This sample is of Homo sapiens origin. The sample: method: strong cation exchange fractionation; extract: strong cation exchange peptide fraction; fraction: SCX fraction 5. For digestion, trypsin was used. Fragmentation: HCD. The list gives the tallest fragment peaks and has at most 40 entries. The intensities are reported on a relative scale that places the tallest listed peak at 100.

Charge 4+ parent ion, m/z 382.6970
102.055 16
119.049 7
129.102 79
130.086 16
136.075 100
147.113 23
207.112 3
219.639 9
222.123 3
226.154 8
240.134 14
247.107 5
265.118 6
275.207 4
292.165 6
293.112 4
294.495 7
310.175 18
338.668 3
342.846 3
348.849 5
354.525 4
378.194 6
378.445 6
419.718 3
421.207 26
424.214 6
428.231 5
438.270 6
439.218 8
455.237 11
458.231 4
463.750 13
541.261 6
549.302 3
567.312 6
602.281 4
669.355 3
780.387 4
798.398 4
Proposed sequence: KEKPKEDAYEYK - 70%; else EKPKEDAYEYKK - 20%
More than one peptide fits the precursor and some of the fragments.
Ions assigned, assuming the first: 147.113 -> y1, 310.175 -> y2, 439.218 -> y3, 602.281 -> y4, 424.214 -> y10^3, 428.231 -> b7^2, 463.750 -> b8^2, 129.102 -> y1-18, 130.086 -> y1-17, 292.165 -> y2-18, 421.207 -> y3-18, 240.134 -> b2-18, 419.718 -> b7-17^2, 455.237 -> b8-17^2, 378.194 -> precursor-18^4, 226.154 -> int KP, 265.118 -> int YE-28, 293.112 -> int YE, 541.261 -> int PKEDA, 102.055 -> imm E, 136.075 -> imm Y, 378.445 -> precursor-18^4 13C